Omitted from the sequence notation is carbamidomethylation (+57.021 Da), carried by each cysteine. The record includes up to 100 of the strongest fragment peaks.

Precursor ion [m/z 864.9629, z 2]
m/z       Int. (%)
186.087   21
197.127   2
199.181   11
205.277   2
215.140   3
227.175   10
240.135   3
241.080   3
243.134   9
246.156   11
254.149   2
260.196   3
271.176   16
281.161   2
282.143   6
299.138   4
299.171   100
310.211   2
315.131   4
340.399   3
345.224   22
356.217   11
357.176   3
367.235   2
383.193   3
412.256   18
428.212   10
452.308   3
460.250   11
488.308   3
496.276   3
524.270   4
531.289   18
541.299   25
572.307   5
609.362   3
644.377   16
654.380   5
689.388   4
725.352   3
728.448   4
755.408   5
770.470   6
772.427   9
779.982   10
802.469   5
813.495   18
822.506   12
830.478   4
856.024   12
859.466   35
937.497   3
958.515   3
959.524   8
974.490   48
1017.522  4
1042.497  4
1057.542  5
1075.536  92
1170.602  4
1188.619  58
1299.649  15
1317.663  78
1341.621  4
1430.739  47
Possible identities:
  NALLQ[Deamidated]LTDSQIADVAR [0.99]
Formula: C73H125N21O27
Calculated monoisotopic mass: 1727.9054 Da
Matched intensity: 82%
Bonds covered: 13 of 15
Protein: U5 small nuclear ribonucleoprotein 200 kDa helicase (SNRNP200, O75643)
Residues: 1994-2009
Species: Homo sapiens
Stretches of unproven order: N1-A2, A15-R16
Peak annotations: 246.16 = y2, 345.22 = y3, 460.25 = y4, 531.29 = y5, 644.38 = y6, 772.43 = y7, 859.47 = y8, 974.49 = y9, 1075.54 = y10, 1188.62 = y11, 1317.66 = y12, 1430.74 = y13, 186.09 = b2, 299.17 = b3, 412.26 = b4, 541.30 = b5, 654.38 = b6, 755.41 = y7-NH3, 1170.60 = y11-H2O, 1299.65 = y12-H2O, 281.16 = b3-H2O, 282.14 = b3-NH3, 524.27 = b5-NH3, 271.18 = a3, 197.13 = internal LT-H2O, 199.18 = internal LL-CO, 215.14 = internal LT, 227.18 = internal LL, 243.13 = internal LQ[Deamidated], 356.22 = internal LLQ[Deamidated], 357.18 = internal ADVA, 428.21 = internal QIAD

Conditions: The sample analysed here came from Homo sapiens. Conditions of this sample: run type: fraction series; material: cell lysate tryptic digest; method: 2D SCX-RP UHPLC-MS/MS, long gradients; fraction: SCX 10 mM salt step. Proteins were digested with trypsin. Fragmentation: HCD.